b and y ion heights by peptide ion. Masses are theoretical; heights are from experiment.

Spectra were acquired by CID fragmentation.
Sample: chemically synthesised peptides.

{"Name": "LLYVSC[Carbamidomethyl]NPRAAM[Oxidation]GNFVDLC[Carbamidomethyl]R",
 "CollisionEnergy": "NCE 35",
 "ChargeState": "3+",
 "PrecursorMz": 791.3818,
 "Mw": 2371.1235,
 "masses": [227.175, 282.134, 331.668, 335.150, 390.239, 405.202, 448.234, 462.224, 489.307, 552.287, 563.261, 564.252, 576.339, 587.805, 599.771, 623.324, 635.289, 662.329, 696.842, 713.340, 725.352, 736.370, 761.866, 782.374, 809.397, 818.888, 850.413, 898.903, 905.442, 923.440, 942.419, 962.956, 980.462, 1019.498, 1103.567, 1127.497, 1130.027, 1198.534, 1245.641, 1269.571, 1710.809],
 "heights": [32, 2, 5, 10, 147, 3, 47, 19, 73, 20, 54, 19, 47, 13, 1, 33, 17, 100, 29, 25, 37, 38, 246, 101, 44, 139, 40, 363, 53, 12, 999, 44, 36, 17, 28, 16, 14, 4, 8, 7, 1],
 "ann": ["b2", "y4 2+", "y5 2+", "y2", "b3", "y6 2+", "y3", "y7 2+", "b4", "b9 2+", "y4", "y9 2+", "b5", "b10 2+", "y10 2+", "b11 2+", "y11 2+", "y5", "b12 2+", "y12 2+", "b13 2+", "b6", "y13 2+", "b14 2+", "y6", "y14 2+", "b7", "y15 2+", "b16 2+", "y7", "y16 2+", "b17 2+", "y8", "b18 2+", "b9", "y9", "y19 2+", "y10", "b11", "y11", "b15"]}

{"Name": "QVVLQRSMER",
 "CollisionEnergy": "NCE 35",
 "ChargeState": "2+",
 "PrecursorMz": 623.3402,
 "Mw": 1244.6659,
 "masses": [175.119, 228.134, 304.162, 327.203, 339.671, 406.243, 435.202, 440.287, 460.243, 509.777, 522.234, 536.284, 559.311, 568.345, 678.335, 724.446, 806.394, 811.478, 919.478, 942.519, 1018.546, 1071.562, 1117.615],
 "heights": [46, 91, 43, 68, 41, 36, 94, 8, 150, 132, 367, 112, 334, 80, 39, 141, 110, 75, 54, 72, 75, 999, 78],
 "ann": ["y1", "b2", "y2", "b3", "y5 2+", "b7 2+", "y3", "b4", "y7 2+", "y8 2+", "y4", "b9 2+", "y9 2+", "b5", "y5", "b6", "y6", "b7", "y7", "b8", "y8", "b9", "y9"]}

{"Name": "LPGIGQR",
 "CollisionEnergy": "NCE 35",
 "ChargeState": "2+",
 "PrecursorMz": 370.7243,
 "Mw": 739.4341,
 "masses": [175.119, 211.144, 237.145, 265.656, 268.166, 303.178, 314.182, 360.199, 381.250, 438.271, 473.283, 530.305, 566.330, 627.357],
 "heights": [7, 56, 1, 4, 33, 6, 999, 114, 25, 2, 20, 278, 4, 99],
 "ann": ["y1", "b2", "y4 2+", "y5 2+", "b3", "y2", "y6 2+", "y3", "b4", "b5", "y4", "y5", "b6", "y6"]}

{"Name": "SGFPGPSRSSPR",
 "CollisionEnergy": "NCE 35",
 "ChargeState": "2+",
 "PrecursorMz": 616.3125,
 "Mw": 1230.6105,
 "masses": [175.119, 272.172, 292.129, 345.188, 359.204, 389.182, 393.698, 393.714, 422.225, 437.214, 446.203, 446.236, 470.752, 529.257, 543.256, 544.286, 572.797, 602.337, 630.288, 689.369, 786.389, 786.422, 843.443, 873.421, 940.496, 960.453, 1057.506, 1087.564],
 "heights": [31, 124, 68, 14, 94, 42, 81, 81, 23, 1, 273, 273, 999, 24, 35, 150, 47, 66, 24, 6, 153, 153, 53, 50, 100, 197, 85, 2],
 "ann": ["y1", "y2", "b3", "y6 2+", "y3", "b4", "b8 2+", "y7 2+", "y8 2+", "b9 2+", "b5", "y4", "y9 2+", "b11 2+", "b6", "y10 2+", "y11 2+", "y5", "b7", "y6", "b8", "y7", "y8", "b9", "y9", "b10", "b11", "y10"]}

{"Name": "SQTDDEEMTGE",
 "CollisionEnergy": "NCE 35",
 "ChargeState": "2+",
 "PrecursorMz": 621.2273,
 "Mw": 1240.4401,
 "masses": [205.082, 306.130, 317.146, 432.173, 437.170, 547.199, 566.213, 676.242, 695.255, 805.285, 936.325, 1037.373, 1094.394],
 "heights": [606, 798, 16, 197, 999, 208, 570, 145, 101, 553, 666, 667, 288],
 "ann": ["y2", "y3", "b3", "b4", "y4", "b5", "y5", "b6", "y6", "b7", "b8", "b9", "b10"]}

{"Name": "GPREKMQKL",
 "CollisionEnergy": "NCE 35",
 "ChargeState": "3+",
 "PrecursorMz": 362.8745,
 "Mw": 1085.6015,
 "masses": [132.102, 155.081, 156.095, 220.616, 260.152, 260.197, 284.664, 311.183, 324.199, 350.184, 388.255, 388.720, 414.213, 440.225, 466.771, 478.261, 515.297, 519.296, 568.320, 647.391, 699.361, 827.419],
 "heights": [86, 14, 4, 6, 170, 170, 242, 21, 81, 176, 67, 17, 107, 118, 27, 999, 11, 135, 128, 7, 19, 18],
 "ann": ["y1", "b2", "b3 2+", "b4 2+", "y4 2+", "y2", "b5 2+", "b3", "y5 2+", "b6 2+", "y3", "y6 2+", "b7 2+", "b4", "y7 2+", "b8 2+", "y8 2+", "y4", "b5", "y5", "b6", "b7"]}

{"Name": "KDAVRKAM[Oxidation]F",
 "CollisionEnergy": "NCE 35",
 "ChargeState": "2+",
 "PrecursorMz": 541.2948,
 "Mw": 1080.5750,
 "masses": [166.086, 244.129, 313.122, 384.159, 384.215, 385.238, 414.235, 419.734, 458.755, 477.247, 512.254, 668.355, 698.431, 767.423, 769.468, 838.460, 953.487],
 "heights": [42, 176, 68, 78, 78, 37, 14, 385, 711, 999, 24, 56, 123, 54, 147, 433, 661],
 "ann": ["y1", "b2", "y2", "y3", "y6 2+", "b7 2+", "b4", "y7 2+", "b8 2+", "y8 2+", "y4", "y5", "b6", "y6", "b7", "y7", "y8"]}

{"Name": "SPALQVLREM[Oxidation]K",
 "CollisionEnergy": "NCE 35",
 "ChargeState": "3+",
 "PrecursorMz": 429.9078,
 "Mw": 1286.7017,
 "masses": [147.113, 185.092, 212.099, 256.129, 290.150, 294.148, 346.692, 369.213, 396.226, 423.191, 433.266, 460.255, 497.788, 516.797, 552.316, 571.305, 579.292, 596.340, 600.842, 692.376, 709.424, 791.444, 865.525, 919.503, 994.568],
 "heights": [3, 74, 2, 39, 5, 43, 10, 25, 18, 6, 8, 114, 68, 263, 999, 5, 10, 4, 115, 6, 3, 4, 2, 1, 1],
 "ann": ["y1", "b2", "y3 2+", "b3", "y4 2+", "y2", "y5 2+", "b4", "y6 2+", "y3", "b8 2+", "y7 2+", "b9 2+", "y8 2+", "y9 2+", "b10 2+", "y4", "b6", "y10 2+", "y5", "b7", "y6", "b8", "y7", "b9"]}

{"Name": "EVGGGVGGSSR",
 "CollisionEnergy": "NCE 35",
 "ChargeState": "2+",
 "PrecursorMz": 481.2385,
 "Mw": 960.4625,
 "masses": [175.119, 229.118, 232.117, 262.151, 281.651, 286.140, 310.162, 338.672, 343.161, 349.183, 367.183, 400.183, 406.204, 463.226, 499.251, 556.273, 562.294, 613.294, 619.316, 676.337, 700.326, 733.359, 787.358, 832.427],
 "heights": [45, 26, 1, 59, 8, 15, 10, 11, 14, 41, 114, 22, 157, 999, 71, 11, 79, 25, 69, 41, 6, 119, 10, 1],
 "ann": ["y1", "b2", "y5 2+", "y2", "y6 2+", "b3", "y7 2+", "y8 2+", "b4", "y3", "y9 2+", "b5", "y4", "y5", "b6", "b7", "y6", "b8", "y7", "y8", "b9", "y9", "b10", "y10"]}

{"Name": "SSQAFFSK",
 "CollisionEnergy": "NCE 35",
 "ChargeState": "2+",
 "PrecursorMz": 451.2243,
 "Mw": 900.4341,
 "masses": [147.113, 175.071, 234.145, 264.644, 300.163, 303.130, 364.192, 374.167, 381.213, 407.708, 521.235, 528.282, 599.319, 668.304, 727.377, 755.336, 814.409],
 "heights": [114, 226, 159, 8, 1, 88, 909, 270, 320, 164, 133, 491, 999, 101, 879, 46, 27],
 "ann": ["y1", "b2", "y2", "y4 2+", "y5 2+", "b3", "y6 2+", "b4", "y3", "y7 2+", "b5", "y4", "y5", "b6", "y6", "b7", "y7"]}